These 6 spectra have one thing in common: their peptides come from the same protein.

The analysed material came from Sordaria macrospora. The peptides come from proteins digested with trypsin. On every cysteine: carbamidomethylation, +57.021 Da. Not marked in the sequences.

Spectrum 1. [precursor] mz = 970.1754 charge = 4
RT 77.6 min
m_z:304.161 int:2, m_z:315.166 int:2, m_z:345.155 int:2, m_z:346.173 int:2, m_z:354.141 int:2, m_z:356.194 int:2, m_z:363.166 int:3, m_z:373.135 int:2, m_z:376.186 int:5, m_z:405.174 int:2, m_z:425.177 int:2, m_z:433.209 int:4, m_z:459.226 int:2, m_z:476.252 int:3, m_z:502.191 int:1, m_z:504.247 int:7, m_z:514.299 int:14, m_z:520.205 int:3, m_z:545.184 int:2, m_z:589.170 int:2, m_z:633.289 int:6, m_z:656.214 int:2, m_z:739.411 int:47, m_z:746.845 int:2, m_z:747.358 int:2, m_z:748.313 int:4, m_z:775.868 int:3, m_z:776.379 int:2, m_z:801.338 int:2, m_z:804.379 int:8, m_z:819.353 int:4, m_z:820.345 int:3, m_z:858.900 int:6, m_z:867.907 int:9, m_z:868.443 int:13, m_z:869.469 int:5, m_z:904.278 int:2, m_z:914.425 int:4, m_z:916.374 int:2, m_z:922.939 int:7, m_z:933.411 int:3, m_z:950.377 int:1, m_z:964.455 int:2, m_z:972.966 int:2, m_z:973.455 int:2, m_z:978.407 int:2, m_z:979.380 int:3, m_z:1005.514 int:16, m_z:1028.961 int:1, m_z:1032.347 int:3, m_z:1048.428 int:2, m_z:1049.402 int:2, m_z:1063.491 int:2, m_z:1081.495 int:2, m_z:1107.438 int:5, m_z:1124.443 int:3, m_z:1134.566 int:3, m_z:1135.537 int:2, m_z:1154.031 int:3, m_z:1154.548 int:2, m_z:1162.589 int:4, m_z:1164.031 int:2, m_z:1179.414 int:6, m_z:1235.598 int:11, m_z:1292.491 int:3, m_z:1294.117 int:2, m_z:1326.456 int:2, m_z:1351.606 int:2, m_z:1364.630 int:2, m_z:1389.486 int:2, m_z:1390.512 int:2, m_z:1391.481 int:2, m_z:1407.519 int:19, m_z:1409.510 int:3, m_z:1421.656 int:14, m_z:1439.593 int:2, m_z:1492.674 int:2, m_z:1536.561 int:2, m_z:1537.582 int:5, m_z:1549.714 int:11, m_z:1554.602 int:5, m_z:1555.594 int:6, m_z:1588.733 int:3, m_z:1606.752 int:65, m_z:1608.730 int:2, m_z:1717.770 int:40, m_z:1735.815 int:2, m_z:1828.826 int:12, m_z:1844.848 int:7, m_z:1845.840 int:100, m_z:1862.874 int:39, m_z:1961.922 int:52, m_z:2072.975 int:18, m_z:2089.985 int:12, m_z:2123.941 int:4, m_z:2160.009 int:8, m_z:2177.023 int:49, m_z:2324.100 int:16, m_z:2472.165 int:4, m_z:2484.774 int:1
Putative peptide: DLFGAEDANDEDDFFSQVQQGGAGETEHEPQPLER
Match confidence: high, 99%
Fragment ions:
304.161: y2+
315.166: internal-SQV
345.155: internal-FSQ-H2O
356.194: internal-QVQ
363.166: internal-FSQ
373.135: internal-GAED
376.186: b3+
405.174: internal-FGAE
433.209: b4+
476.252: a5+
504.247: b5+
514.299: y4+
633.289: b6+
739.411: y6+
746.845: y13++
748.313: b7+
801.338: b8-H2O+
819.353: b8+
858.900: y16-H2O++
867.907: y16++
868.443: y7+
916.374: b9-NH3+
922.939: y17-H2O++
933.411: b9+
972.966: y18-NH3++
1005.514: y8+
1048.428: b10+
1134.566: y9+
1154.031: y21-NH3++
1235.598: y10+
1292.491: b12+
1364.630: y11+
1389.486: b13-H2O+
1390.512: b13-NH3+
1407.519: b13+
1421.656: y12+
1492.674: y13+
1536.561: b14-H2O+
1537.582: b14-NH3+
1549.714: y14+
1554.602: b14+
1555.594: b14+ iso1
1588.733: y15-H2O+
1606.752: y15+
1717.770: y16-NH3+
1844.848: y17-H2O+
1845.840: y17-NH3+
1862.874: y17+
1961.922: y18+
2072.975: y19-NH3+
2089.985: y19+
2160.009: y20-NH3+
2177.023: y20+
2324.100: y21+

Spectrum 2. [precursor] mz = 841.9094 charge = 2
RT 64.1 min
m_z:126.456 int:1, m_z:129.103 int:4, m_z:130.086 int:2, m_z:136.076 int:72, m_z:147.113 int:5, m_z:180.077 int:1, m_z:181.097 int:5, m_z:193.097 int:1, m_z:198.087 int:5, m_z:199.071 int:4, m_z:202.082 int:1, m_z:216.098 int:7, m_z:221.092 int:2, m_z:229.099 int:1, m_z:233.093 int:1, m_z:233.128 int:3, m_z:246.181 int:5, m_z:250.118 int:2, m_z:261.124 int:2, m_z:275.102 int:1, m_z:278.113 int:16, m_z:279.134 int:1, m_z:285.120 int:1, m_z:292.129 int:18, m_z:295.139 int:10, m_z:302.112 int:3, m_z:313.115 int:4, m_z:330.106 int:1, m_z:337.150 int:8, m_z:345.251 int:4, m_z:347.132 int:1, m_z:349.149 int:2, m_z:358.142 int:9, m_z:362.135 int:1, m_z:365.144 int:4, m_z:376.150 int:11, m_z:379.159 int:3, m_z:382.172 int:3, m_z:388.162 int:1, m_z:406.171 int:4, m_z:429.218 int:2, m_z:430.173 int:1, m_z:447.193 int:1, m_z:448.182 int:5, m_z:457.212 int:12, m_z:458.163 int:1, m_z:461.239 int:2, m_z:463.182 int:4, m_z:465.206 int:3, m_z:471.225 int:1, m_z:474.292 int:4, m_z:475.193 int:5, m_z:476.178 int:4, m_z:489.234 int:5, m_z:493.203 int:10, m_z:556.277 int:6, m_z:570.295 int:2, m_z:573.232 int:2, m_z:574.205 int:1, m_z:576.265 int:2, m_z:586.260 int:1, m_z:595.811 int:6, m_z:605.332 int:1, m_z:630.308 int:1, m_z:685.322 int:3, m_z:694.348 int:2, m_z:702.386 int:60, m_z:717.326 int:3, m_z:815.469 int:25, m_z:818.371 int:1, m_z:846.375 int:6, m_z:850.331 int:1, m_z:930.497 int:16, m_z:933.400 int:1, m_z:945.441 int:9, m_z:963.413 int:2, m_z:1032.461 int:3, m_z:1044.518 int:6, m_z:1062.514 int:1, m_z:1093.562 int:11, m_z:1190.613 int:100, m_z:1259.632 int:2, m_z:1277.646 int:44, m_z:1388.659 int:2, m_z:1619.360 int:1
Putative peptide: GGYQSPYDLPMEVVK
Match confidence: high, 99%
Fragment ions:
129.103: y1-H2O+
130.086: y1-NH3+
136.076: Imm-Y
147.113: y1+
193.097: internal-GY-CO
198.087: internal-QS-H2O
216.098: internal-QS
221.092: internal-GY
229.099: internal-PM
233.128: internal-PY-CO
246.181: y2+
250.118: a3+
261.124: internal-PY
278.113: b3+
292.129: internal-YQ
345.251: y3+
349.149: internal-GYQ
358.142: internal-PME
376.150: internal-PYD
379.159: internal-YQS
388.162: b4-H2O+
406.171: b4+
457.212: internal-DLPM
463.182: internal-SPYD
465.206: a5+
471.225: internal-LPME
474.292: y4+
475.193: b5-H2O+
476.178: b5-NH3+
489.234: internal-PYDL
493.203: b5+
556.277: internal-PMEVV
573.232: b6-NH3+
595.811: y10++
605.332: y5+
694.348: y12-H2O++
702.386: y6+
717.326: internal-PYDLPM
815.469: y7+
850.331: b8-H2O+
930.497: y8+
963.413: b9-H2O+
1093.562: y9+
1190.613: y10+
1259.632: y11-H2O+
1277.646: y11+

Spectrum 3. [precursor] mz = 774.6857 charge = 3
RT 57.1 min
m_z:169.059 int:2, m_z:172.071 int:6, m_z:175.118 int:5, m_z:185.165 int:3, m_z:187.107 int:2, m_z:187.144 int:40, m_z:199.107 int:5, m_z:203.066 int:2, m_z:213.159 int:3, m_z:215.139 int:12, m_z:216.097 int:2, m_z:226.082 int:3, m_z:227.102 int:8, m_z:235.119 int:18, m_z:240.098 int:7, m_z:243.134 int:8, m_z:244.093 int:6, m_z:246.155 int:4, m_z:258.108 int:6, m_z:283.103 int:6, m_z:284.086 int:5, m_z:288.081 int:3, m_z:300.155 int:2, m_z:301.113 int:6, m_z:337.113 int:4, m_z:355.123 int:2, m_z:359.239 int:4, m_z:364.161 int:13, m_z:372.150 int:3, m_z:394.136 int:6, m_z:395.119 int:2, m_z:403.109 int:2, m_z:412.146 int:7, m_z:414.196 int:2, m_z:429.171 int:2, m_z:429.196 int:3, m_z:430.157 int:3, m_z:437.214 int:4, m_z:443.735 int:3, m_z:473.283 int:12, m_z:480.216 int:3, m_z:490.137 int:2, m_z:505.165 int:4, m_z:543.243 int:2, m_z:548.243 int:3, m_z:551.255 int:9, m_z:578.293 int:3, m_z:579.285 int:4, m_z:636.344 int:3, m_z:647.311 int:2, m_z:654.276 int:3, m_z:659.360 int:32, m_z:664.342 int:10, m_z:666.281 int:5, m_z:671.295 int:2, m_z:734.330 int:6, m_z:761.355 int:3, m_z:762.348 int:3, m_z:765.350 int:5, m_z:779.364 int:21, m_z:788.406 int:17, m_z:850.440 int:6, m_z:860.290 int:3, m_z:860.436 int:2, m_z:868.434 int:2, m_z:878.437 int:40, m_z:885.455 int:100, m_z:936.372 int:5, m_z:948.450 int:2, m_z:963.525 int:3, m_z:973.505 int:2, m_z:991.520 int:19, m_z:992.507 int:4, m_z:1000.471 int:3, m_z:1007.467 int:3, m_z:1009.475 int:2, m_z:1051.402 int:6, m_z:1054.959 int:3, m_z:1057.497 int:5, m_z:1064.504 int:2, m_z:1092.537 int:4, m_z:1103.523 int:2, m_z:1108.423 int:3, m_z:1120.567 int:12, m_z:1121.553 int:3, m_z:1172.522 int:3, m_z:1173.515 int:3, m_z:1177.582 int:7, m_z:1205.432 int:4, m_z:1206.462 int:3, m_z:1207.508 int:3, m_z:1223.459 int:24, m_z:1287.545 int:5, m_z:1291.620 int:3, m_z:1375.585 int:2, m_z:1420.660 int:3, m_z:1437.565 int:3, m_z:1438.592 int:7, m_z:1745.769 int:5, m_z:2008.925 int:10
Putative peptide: TIPHEPSWSDDGDPEWNLAR
Match confidence: high, 99%
Fragment ions:
175.118: y1+
187.144: a2+
215.139: b2+
246.155: y2+
288.081: internal-DDG
359.239: y3+
364.161: internal-PHE
403.109: internal-DDGD
473.283: y4+
548.243: internal-PHEPS
578.293: b5+
659.360: y5+
788.406: y6+
868.434: y7-NH3+
885.455: y7+
948.450: b8+
1000.471: y8+
1057.497: y9+
1172.522: y10+
1173.515: y10+ iso1
1287.545: y11+
1437.565: b13+

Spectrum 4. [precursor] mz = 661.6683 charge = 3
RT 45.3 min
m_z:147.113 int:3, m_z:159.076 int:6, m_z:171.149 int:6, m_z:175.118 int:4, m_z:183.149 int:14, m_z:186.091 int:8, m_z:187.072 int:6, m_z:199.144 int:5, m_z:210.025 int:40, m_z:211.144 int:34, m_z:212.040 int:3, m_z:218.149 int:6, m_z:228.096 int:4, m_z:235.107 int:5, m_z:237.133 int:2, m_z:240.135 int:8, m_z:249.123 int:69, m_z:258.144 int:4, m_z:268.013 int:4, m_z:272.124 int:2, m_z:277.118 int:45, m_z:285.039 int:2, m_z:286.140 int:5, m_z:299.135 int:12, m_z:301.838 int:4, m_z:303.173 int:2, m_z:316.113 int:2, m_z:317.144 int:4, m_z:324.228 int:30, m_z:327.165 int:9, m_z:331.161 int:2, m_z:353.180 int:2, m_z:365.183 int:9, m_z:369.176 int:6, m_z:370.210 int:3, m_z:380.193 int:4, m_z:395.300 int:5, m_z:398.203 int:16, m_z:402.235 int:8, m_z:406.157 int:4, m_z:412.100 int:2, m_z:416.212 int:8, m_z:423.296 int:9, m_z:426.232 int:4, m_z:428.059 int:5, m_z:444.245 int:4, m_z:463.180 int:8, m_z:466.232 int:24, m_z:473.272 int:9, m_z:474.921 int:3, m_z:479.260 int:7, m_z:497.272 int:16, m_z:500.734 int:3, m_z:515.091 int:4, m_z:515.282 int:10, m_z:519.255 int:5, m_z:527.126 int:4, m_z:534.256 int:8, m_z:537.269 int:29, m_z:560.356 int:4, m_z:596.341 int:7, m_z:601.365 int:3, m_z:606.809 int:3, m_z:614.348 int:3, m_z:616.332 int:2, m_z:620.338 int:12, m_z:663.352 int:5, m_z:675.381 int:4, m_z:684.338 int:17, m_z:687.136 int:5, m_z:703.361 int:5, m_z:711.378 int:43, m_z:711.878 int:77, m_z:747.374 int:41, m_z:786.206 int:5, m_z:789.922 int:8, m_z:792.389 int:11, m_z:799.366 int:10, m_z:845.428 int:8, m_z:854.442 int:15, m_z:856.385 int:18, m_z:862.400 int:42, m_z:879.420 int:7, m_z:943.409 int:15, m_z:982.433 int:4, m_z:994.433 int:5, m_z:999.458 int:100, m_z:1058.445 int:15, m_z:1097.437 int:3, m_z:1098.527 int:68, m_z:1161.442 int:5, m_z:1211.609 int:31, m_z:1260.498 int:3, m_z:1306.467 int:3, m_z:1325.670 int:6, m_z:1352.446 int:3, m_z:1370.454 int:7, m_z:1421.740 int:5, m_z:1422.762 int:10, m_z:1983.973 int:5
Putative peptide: FEEGVPLIVHDGNTTAQR
Match confidence: high, 99%
Fragment ions:
175.118: y1+
249.123: a2+
277.118: b2+
286.140: internal-EGV
299.135: internal-NTT-H2O
303.173: y2+
316.113: internal-EEG
317.144: internal-NTT
324.228: internal-PLI
365.183: y7-H2O++
406.157: b3+
423.296: internal-VPLI
463.180: b4+
560.356: internal-PLIVH
675.381: internal-PLIVHD
711.378: y13++
747.374: y7+
845.428: y16-NH3++
862.400: y8+
982.433: y9-NH3+
999.458: y9+
1098.527: y10+
1211.609: y11+
1421.740: y13+

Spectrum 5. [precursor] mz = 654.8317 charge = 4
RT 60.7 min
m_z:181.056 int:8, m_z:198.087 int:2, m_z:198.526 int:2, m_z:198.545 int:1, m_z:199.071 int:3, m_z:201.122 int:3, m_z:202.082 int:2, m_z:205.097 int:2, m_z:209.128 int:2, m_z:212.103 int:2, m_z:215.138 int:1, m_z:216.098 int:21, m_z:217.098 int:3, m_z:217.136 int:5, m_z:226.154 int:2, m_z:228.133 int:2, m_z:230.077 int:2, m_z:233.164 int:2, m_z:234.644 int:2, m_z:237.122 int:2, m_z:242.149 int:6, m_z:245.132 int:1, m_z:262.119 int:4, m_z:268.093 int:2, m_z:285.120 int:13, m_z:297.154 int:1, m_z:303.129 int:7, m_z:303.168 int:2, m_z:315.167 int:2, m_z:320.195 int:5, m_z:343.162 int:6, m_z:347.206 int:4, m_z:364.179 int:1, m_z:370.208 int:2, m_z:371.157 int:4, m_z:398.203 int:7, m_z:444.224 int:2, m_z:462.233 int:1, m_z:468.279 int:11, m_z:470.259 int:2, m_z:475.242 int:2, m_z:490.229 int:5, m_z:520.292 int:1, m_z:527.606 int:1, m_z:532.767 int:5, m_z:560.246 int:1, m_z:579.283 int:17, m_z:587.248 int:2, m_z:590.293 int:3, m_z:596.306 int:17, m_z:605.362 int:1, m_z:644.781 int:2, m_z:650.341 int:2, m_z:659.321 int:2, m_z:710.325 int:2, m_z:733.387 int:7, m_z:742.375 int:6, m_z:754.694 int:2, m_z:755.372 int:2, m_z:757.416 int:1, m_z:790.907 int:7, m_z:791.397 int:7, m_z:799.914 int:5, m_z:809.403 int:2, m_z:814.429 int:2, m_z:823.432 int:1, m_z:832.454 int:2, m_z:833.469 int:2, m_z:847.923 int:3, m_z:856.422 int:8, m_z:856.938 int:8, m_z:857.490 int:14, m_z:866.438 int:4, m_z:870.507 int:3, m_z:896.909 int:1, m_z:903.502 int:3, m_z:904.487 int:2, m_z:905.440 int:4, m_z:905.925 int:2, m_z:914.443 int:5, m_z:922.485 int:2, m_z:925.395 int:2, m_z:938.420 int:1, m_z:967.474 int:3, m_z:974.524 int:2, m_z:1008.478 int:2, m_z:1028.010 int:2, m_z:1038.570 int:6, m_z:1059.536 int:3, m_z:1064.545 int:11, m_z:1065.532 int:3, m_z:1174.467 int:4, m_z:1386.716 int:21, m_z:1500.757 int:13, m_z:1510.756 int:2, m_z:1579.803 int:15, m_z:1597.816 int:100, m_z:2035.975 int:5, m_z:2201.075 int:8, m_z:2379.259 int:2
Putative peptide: SQSIFGGLDNPNSNFVLVGSDHRR
Match confidence: high, 99%
Fragment ions:
198.087: b2-H2O+
199.071: b2-NH3+
201.122: internal-SI
202.082: internal-NS
205.097: internal-FG
212.103: internal-NP
216.098: b2+
217.098: b2+ iso1
228.133: internal-GGL
230.077: internal-DN
234.644: y3++
262.119: internal-NF
285.120: b3-H2O+
303.129: b3+
343.162: internal-LDN
364.179: y6++
398.203: b4-H2O+
468.279: y3+
470.259: y8++
560.246: internal-PNSNF
650.341: y11++
659.321: b7-H2O+
710.325: y6-NH3+
742.375: y13-NH3++
790.907: y14-NH3++
809.403: y7-NH3+
847.923: y15-NH3++
856.422: y15++
905.440: b9+
922.485: y8-NH3+
1038.570: y9+
1386.716: y12+
1500.757: y13+
1579.803: y14-H2O+
1597.816: y14+
2035.975: y19-H2O+
2201.075: y20+

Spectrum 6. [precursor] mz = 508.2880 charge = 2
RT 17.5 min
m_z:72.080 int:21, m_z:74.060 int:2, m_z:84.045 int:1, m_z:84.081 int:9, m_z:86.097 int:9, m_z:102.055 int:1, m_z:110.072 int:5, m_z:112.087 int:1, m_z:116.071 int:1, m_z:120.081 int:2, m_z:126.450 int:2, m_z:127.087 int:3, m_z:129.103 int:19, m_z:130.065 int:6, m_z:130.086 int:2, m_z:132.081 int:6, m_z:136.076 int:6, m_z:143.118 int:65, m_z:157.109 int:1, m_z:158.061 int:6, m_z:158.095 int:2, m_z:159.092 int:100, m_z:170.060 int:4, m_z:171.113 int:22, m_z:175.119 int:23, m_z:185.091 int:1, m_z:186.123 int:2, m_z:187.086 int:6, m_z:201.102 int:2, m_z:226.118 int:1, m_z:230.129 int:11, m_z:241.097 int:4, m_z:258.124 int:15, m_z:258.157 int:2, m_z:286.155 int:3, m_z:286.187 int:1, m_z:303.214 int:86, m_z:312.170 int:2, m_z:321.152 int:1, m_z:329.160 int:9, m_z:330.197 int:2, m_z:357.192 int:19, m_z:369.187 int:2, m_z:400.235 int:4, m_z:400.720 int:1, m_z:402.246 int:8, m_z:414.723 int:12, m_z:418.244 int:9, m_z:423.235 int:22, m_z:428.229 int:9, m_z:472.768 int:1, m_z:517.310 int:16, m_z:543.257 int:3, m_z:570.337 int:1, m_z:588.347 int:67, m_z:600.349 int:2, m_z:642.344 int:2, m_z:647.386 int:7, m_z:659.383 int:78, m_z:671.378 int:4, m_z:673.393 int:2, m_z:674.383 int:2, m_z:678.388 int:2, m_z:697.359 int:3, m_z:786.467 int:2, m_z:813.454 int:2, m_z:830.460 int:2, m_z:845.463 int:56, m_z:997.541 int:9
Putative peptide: AVWAAVDKR
Match confidence: high, 99%
Fragment ions:
72.080: Imm-V
84.081: Imm-K-NH3
112.087: Imm-R-NH3
143.118: a2+
157.109: y1-H2O+
158.095: y1-NH3+
159.092: Imm-W
171.113: b2+
175.119: y1+
230.129: internal-WA-CO
258.124: internal-WA
286.155: internal-VW
286.187: y2-NH3+
303.214: y2+
329.160: internal-WAA
330.197: y6++
357.192: b3+
400.235: a4+
414.723: y7-NH3++
418.244: y3+
423.235: y7++
428.229: b4+
472.768: y8++
517.310: y4+
570.337: y5-H2O+
588.347: y5+
659.383: y6+
845.463: y7+

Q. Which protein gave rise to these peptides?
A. Protein transport protein sec16 (SMACR_02664, A0A8S9A4I7).